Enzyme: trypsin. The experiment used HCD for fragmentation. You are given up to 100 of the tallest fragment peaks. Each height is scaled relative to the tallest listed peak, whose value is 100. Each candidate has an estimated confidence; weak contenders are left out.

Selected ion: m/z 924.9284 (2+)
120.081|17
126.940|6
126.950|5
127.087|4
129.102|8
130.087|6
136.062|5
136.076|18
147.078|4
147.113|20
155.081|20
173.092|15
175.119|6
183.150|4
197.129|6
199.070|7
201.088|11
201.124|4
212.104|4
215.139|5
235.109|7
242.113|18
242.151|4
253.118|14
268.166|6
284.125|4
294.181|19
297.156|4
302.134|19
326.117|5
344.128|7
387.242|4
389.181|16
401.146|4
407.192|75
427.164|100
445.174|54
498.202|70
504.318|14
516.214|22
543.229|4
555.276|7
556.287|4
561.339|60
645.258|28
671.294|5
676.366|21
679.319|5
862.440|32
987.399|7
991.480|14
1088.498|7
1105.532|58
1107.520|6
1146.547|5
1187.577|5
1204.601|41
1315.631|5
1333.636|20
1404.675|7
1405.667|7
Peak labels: [(147.11, "y(1) +K"), (294.18, "y(2) +F"), (504.32, "y(4) +PL"), (561.34, "y(5) +G"), (676.37, "y(6) +D"), (862.44, "y(7) +W"), (991.48, "y(8) +E"), (1105.53, "y(9) +N"), (1204.60, "y(10) +V"), (1333.64, "y(11) +E"), (1404.68, "y(12) +A"), (344.13, "b(3) +C[Pyro-carbamidomethyl]SL"), (445.17, "b(4) +T"), (516.21, "b(5) +A"), (645.26, "b(6) +E"), (987.40, "b(9) +VNE"), (129.10, "y(1)-H2O"), (130.09, "y(1)-NH3"), (1088.50, "y(9)-NH3"), (1187.58, "y(10)-NH3"), (1315.63, "y(11)-H2O"), (326.12, "b(3)-H2O"), (427.16, "b(4)-H2O"), (498.20, "b(5)-H2O"), (127.09, "int GP-CO"), (155.08, "int GP"), (173.09, "int TA"), (197.13, "int LT-H2O"), (201.09, "int AE"), (201.12, "int SL"), (215.14, "int LT"), (268.17, "int GPL"), (284.13, "int TAE-H2O"), (302.13, "int TAE"), (120.08, "imm F"), (1405.67, "y(12) isotope")]
Best match: C[Pyro-carbamidomethyl]SLTAEVNEWDGPLFK (leaning, 70%)